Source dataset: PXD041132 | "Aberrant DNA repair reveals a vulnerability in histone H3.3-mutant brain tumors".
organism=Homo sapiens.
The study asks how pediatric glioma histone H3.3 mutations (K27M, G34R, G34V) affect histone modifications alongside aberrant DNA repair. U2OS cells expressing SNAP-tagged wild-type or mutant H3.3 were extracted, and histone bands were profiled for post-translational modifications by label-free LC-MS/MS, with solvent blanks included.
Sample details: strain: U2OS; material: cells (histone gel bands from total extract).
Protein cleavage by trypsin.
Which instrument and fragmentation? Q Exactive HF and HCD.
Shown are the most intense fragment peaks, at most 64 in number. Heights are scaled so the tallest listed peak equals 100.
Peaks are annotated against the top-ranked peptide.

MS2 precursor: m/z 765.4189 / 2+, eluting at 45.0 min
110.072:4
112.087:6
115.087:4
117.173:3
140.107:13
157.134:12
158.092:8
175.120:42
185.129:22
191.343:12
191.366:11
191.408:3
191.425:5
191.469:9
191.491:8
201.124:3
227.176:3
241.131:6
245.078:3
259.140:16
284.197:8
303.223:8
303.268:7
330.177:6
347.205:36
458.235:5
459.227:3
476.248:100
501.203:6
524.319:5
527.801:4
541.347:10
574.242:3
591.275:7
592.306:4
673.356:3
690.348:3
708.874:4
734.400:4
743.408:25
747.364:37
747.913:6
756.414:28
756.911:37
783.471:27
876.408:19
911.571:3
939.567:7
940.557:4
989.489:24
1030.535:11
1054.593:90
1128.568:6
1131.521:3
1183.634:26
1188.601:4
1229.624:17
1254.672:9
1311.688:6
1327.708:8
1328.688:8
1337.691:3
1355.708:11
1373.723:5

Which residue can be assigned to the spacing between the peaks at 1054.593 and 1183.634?
With a residue mass of 129.043, glutamate (E) matches the gap of 129.041.

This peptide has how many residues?
It has 14 residues.

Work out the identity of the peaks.
| m/z | ion |
|---|---|
| 175.120 | y1+ +R |
| 347.205 | y3+ +AT |
| 476.248 | y4+ +E |
| 591.275 | y5+ +D |
| 690.348 | y6+ +V |
| 747.364 | y7+ +G |
| 876.408 | y8+ +E |
| 989.489 | y9+ +L |
| 673.356 | y12++ +VTR |
| 708.874 | y13++ +A |
| 185.129 | b2+ +LA |
| 284.197 | b3+ +V |
| 541.347 | b5+ +TR |
| 783.471 | b7+ +LE |
| 939.567 | b9+ +GV |
| 1054.593 | b10+ +D |
| 527.801 | b10++ |
| 1183.634 | b11+ +E |
| 1254.672 | b12+ +A |
| 1355.708 | b13+ +T |
| 158.092 | y1-NH3+ |
| 259.140 | y2-NH3+ |
| 330.177 | y3-NH3+ |
| 458.235 | y4-H2O+ |
| 1128.568 | y10-NH3+ |
| 1229.624 | y11-NH3+ |
| 1327.708 | y12-H2O+ |
| 1328.688 | y12-NH3+ |
| 524.319 | b5-NH3+ |
| 157.134 | a2+ |
| 911.571 | a9+ |
| 756.414 | parent-H2O++ |
| 756.911 | parent-NH3++ |
| 201.124 | VT internal |
| 245.078 | DE internal |
| 112.087 | imm. R-NH3 |

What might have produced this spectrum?
LAVTRLEGVDEATR
ID confidence: 99%
Close rivals: none close

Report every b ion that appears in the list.
b2, b3, b5, b7, b9, b10, b11, b12 and b13.